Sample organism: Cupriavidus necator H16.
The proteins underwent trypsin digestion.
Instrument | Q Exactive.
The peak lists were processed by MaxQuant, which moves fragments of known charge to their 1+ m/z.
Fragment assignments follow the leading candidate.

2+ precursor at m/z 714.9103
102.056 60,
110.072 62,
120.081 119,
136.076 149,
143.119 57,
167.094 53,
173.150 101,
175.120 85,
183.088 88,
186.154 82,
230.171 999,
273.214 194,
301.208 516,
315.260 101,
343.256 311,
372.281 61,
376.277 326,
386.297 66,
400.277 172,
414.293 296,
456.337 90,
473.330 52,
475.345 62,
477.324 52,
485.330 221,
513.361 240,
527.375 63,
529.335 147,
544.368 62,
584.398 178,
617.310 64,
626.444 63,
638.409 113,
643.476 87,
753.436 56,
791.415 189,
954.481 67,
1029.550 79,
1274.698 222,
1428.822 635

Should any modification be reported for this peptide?
Yes, modified as follows: a TMT 6/10/11-plex tag on the N-terminus and a TMT 6/10/11-plex tag on K8.

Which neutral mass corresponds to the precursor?
Evaluating 2 × (m/z − 1.00728) gives 1427.806 Da.

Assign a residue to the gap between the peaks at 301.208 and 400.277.
The gap amounts to 99.069; the matching residue is valine (V) at residue mass 99.068.

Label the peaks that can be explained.
y1 +K[+229.1629] = 376.277; y2 +V = 475.345; y3 +Y = 638.409; y4 +D = 753.436; y6 +FE = 1029.550; b1 +[+229.1629]-A = 301.208; b2 +V = 400.277; b5 +FED = 791.415; b6 +Y = 954.481; b3-H2O = 529.335; a1 = 273.214; a2 = 372.281; precursor = 1428.822; imm E = 102.056; imm F = 120.081; imm Y = 136.076; cleaved tag = 230.171

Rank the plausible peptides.
  [+229.1629]-AVFEDYVK[+229.1629]: 99%

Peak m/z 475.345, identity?
m/z: 475.345 | Ion: y2 | Description: the last 2 residues (VK), charge 1+